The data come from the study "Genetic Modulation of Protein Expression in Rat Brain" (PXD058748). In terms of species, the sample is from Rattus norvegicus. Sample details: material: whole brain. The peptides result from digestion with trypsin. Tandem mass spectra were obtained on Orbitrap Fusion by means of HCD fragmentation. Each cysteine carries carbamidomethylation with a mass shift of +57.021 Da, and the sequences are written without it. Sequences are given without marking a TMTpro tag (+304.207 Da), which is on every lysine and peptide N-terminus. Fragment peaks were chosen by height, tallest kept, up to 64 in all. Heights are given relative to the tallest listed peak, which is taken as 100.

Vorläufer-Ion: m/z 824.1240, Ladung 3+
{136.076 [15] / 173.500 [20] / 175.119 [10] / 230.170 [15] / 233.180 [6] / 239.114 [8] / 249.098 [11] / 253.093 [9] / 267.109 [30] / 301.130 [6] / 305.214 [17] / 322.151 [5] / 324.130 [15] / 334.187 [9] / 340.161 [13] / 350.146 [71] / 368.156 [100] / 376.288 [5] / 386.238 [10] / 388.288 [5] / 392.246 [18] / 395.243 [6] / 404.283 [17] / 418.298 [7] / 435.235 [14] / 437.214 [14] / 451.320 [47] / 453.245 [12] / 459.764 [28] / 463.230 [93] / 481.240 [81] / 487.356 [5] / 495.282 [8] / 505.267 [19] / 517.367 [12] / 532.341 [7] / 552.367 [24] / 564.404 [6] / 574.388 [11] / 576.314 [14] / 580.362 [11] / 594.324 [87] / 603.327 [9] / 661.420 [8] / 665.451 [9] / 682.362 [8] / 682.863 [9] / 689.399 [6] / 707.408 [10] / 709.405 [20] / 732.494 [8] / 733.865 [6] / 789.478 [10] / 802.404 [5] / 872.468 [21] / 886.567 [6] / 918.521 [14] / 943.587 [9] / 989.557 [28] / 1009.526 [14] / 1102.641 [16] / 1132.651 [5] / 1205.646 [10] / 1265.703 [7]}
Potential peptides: {"VLGSQEALYPVHYEEK": "90%"}
Molecular formula: C101[13C]14H178N22[15N]4O33 | Calculated mass: 2469.3401 Da | Bond coverage: 14 of 15 | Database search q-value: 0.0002 | Protein match: Amine oxidase [flavin-containing] A (Maoa, P21396) | Species: Rattus norvegicus | Precursor neutral mass: 2469.350 Da | Order taken from the database: P10-V11
Matched peaks: {"136.076": "Imm-Y", "305.214": "tag ion", "334.187": "internal-PVH", "376.288": "a1", "404.283": "b1", "451.320": "y1", "505.267": "y5²⁺", "517.367": "b2", "574.388": "b3", "580.362": "y2", "594.324": "y7-H2O²⁺", "603.327": "y7²⁺", "661.420": "b4", "709.405": "y3", "789.478": "b5", "872.468": "y4", "918.521": "b6", "989.557": "b7", "1009.526": "y5", "1102.641": "b8", "1205.646": "y7", "1265.703": "b9"}